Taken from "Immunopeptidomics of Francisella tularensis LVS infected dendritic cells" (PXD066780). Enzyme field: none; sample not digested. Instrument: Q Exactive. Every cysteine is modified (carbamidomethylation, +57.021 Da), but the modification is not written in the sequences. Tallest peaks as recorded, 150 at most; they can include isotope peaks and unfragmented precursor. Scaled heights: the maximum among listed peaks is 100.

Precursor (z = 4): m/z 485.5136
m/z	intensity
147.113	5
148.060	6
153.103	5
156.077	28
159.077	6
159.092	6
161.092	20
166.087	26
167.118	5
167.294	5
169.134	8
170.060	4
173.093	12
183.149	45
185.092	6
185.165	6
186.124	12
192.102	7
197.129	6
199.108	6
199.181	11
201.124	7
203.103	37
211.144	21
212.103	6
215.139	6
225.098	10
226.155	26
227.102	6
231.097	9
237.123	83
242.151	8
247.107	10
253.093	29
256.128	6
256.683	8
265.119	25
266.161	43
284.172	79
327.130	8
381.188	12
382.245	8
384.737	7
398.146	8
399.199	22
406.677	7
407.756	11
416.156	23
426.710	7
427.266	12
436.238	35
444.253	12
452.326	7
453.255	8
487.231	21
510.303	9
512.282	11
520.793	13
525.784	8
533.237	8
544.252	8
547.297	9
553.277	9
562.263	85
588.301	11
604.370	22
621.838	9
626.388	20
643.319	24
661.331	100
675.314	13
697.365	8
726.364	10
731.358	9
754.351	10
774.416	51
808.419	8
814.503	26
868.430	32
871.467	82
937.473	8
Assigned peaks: 147.113: y1 +K, 284.172: y2 +H, 399.199: y3 +D, 562.263: y4 +Y, 661.331: y5 +V, 774.416: y6 +L, 871.467: y7 +P, 436.238: y7++, 427.266: b4, 453.255: b8++, 266.161: y2-H2O, 381.188: y3-H2O, 544.252: y4-H2O, 643.319: y5-H2O, 153.103: b2-H2O, 444.253: b8-H2O++, 525.784: b9-H2O++, 416.156: int. YDH, 588.301: int. PLVYD
Peptide call: IGKQLTYTYPLVYDHK
Est. probability: 99%
PTMs: none
Calculated mass: 1938.0251 Da
Mass error: +0.1 ppm
Explained intensity: 43%
Cleavages seen: 9 of 15
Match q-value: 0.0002
From protein: Deoxyribonuclease-2-alpha (Dnase2, P56542)
Taxon: Mus musculus
Precursor neutral mass: 1938.025 Da
Residues the ladder does not order: I1-Q4, L5-T8